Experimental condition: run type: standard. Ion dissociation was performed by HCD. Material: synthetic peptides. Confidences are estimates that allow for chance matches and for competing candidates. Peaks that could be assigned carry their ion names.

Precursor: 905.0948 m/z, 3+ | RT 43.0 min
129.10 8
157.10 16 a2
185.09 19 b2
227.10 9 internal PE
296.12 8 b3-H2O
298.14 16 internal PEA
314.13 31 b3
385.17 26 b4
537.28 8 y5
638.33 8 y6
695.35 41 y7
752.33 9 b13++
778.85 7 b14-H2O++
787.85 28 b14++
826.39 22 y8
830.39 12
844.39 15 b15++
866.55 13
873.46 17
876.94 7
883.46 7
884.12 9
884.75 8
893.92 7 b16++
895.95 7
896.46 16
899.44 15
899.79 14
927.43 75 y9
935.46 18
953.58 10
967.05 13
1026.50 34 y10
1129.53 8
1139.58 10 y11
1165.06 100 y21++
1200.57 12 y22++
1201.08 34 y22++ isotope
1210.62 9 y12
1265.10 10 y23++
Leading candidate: SPEAPAYRLQDC(cam)DALVTMGTGTFGR
Confidence: 0.90
Other possibilities: none found
Mods: carbamidomethylation on C12; Calculated mass: 2712.2636 Da; Mass error: -0.4 ppm; Intensity explained: 75%; Cleavages seen: 11 of 24; Neutral mass: 2712.263 Da; Order taken from the database: S1-P2, P5-D13, G21-R25